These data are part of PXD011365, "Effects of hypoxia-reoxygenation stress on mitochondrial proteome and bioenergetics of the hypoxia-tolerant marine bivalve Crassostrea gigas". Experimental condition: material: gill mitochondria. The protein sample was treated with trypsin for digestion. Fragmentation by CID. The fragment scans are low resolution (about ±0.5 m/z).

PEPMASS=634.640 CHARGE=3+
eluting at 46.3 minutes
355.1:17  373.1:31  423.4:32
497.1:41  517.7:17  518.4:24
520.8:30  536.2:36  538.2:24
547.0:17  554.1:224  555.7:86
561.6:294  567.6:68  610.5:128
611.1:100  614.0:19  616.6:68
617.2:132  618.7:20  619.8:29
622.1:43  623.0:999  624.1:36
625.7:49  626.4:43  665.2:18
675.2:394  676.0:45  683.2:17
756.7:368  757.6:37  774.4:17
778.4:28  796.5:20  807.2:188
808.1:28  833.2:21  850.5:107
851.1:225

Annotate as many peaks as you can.
mz,ion
423.4,y7^2
610.5,y10^2
675.2,y11^2
756.7,y12^2
807.2,y13^2
850.5,y14^2
373.1,b4-H2O
536.2,b5-H2O
778.4,b7-H2O
554.1,b5 or y9^2

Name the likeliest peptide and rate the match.
1. DSSTYELNFM(ox)QAKPVR | 99%

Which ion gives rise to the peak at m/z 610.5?
The signal at m/z 610.5 corresponds to y10^2, namely the last 10 residues (LNFMQAKPVR), charge 2+.

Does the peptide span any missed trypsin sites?
The peptide contains none.